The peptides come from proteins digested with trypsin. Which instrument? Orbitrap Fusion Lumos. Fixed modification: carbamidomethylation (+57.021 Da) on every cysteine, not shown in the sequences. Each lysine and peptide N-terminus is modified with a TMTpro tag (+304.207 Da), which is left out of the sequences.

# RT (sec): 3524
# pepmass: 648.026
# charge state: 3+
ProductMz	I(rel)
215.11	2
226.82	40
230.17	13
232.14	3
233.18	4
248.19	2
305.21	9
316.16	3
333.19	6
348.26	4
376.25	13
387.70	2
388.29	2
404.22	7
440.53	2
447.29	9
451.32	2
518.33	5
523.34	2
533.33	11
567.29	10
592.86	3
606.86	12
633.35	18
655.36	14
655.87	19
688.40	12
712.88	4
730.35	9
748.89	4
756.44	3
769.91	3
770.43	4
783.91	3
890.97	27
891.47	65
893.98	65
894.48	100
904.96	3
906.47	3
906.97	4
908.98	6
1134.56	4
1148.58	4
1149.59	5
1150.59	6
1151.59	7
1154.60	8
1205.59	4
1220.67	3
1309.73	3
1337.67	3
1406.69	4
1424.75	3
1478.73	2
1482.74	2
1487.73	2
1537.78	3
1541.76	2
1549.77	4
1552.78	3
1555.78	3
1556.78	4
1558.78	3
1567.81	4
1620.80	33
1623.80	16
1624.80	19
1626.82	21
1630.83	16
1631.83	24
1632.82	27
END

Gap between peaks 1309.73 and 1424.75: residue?
The peaks are 115.02 apart, matching aspartate (D) with residue mass 115.03.

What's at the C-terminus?
R, that is, arginine.

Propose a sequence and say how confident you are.
AAADKFYYATGR
Probability: 99%

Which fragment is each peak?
[(215.11, "y2-NH3"), (232.14, "y2"), (305.21, "whole tag"), (316.16, "y3-NH3"), (333.19, "y3"), (348.26, "a1"), (376.25, "b1"), (404.22, "y4"), (447.29, "b2"), (518.33, "b3"), (533.33, "b5++"), (567.29, "y5"), (606.86, "b6++"), (633.35, "b4"), (655.36, "y8++"), (655.87, "y8++ isotope"), (688.40, "b7++"), (712.88, "y9++"), (730.35, "y6"), (783.91, "y11++"), (1309.73, "y8"), (1424.75, "y9")]